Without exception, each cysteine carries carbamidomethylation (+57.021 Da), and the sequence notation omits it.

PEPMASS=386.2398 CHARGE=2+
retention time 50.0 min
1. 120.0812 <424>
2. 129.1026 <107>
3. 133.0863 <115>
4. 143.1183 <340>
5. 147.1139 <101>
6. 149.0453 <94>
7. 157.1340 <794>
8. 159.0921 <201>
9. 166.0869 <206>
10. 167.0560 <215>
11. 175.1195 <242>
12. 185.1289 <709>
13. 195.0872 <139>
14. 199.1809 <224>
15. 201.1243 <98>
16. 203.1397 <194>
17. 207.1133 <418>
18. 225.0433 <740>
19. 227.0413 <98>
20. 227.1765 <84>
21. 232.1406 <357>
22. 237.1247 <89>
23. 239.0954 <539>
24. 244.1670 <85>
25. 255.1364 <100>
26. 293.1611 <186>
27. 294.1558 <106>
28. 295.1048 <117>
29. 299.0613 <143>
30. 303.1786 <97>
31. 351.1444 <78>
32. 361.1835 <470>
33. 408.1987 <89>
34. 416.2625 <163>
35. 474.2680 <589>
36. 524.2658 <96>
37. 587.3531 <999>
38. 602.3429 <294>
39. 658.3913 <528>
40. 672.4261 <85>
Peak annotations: 587.3531 = y5, 157.1340 = a2, 185.1289 = b2, 474.2680 = y4, 658.3913 = y6, 361.1835 = y3, 232.1406 = y2, 175.1195 = y1, 199.1809 = int(LL-CO), 227.1765 = int(LL)
Rank 1: LALLEGR
Probability: 0.99
Chemical formula: C34H62N10O10
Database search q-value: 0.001
Species: Marchantia polymorpha
Precursor neutral mass: 770.465 Da

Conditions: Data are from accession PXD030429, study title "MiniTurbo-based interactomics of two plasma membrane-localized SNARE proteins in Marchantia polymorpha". Source organism: Marchantia polymorpha. The digesting enzyme was trypsin. Acquisition details: instrument Q Exactive, fragmentation HCD.